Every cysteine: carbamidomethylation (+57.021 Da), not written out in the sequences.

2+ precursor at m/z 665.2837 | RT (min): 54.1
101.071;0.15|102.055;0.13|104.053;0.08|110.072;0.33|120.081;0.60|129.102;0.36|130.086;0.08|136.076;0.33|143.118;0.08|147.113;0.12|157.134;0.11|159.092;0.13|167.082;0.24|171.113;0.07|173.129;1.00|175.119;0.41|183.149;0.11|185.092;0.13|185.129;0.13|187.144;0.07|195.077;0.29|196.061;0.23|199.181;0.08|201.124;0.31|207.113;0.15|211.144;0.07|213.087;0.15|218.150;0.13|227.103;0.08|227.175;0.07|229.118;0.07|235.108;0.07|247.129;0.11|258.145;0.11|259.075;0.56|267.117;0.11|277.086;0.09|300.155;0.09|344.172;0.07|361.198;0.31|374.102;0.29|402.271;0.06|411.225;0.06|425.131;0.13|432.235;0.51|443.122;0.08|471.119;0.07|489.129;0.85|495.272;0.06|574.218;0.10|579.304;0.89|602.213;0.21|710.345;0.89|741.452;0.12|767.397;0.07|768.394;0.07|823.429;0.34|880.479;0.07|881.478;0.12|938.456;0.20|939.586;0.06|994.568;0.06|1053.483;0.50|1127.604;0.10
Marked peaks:
175.12,y1
361.20,y2
432.24,y3
579.30,y4
710.35,y5
823.43,y6
938.46,y7
1053.48,y8
277.09,b2
344.17,y2-NH3
213.09,b2-CH4SO
259.08,b2-H2O
374.10,b3-H2O
489.13,b4-H2O
602.21,b5-H2O
102.06,a1
201.12,internal-DL-CO
229.12,internal-DL
104.05,imm(M)
120.08,imm(F)
159.09,imm(W)
Candidate sequences: {"EM(ox)DDLMFAWR": "secure, 99%"}
Error: -0.1 ppm
Intensity explained: 55%
From protein: Bifunctional purine biosynthesis protein PurH (purH, Q0KEC0)
Location: 408-417
Measured neutral mass: 1328.553 Da
Residues whose order the peaks leave open: E1-M2

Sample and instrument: The analysed material came from Cupriavidus necator H16. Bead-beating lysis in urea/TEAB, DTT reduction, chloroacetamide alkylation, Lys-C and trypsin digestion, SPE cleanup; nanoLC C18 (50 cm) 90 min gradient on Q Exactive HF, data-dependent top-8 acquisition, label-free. Proteins were proteolysed with trypsin. Mass spectrometer Q Exactive HF, fragmentation HCD.